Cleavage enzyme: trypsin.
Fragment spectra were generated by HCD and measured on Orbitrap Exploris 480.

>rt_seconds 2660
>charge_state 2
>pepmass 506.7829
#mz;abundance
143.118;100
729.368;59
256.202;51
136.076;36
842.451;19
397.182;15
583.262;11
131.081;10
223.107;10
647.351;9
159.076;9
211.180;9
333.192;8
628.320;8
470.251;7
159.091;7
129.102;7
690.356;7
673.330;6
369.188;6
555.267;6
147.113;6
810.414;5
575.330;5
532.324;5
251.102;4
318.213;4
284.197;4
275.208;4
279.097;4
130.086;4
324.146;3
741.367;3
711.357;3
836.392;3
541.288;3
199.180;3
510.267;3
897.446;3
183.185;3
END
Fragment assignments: 147.113: y1+ +K; 333.192: y2+ +W; 470.251: y3+ +H; 541.288: y4+ +A; 628.320: y5+ +S; 729.368: y6+ +T; 842.451: y7+ +I; 284.197: b2+ +(cam)-LI; 129.102: y1-H2O+; 130.086: y1-NH3+; 711.357: y6-H2O+; 143.118: a1+; 256.202: a2+; 131.081: internal-SA-CO; 159.076: internal-SA; 324.146: internal-HW; 397.182: internal-TSAH; 159.091: W immonium
Best match: (cam)-LITSAHWK
Confidence: 0.85
Other possibilities: other, probability 0.15
Molecular formula: C47H73N13O12; Theoretical neutral mass: 1011.5502 Da; Intensity explained: 68%; Backbone bonds with an ion: 7 of 7; Measured neutral mass: 1011.551 Da; Order taken from the database: none